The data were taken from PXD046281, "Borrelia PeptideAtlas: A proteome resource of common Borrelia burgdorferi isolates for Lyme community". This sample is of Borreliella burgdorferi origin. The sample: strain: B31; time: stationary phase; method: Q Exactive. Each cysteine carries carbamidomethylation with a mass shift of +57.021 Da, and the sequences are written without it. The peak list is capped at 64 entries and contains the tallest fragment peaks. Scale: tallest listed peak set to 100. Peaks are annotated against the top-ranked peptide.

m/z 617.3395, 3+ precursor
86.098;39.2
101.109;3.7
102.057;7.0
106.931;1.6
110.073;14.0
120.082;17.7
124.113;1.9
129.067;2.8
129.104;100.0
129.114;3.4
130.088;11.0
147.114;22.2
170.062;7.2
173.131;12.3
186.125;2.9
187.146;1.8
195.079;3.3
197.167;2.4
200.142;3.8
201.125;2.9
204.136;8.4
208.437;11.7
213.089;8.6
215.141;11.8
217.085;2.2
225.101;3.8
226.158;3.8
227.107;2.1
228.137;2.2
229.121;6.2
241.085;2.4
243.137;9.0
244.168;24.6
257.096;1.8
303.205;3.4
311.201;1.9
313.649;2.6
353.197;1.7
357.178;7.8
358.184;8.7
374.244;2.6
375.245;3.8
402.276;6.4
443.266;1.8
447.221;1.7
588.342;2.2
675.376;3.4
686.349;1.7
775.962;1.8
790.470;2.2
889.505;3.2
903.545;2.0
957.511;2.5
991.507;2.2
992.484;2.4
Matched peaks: -
Leading candidate: unknown
Neutral mass: 1848.997 Da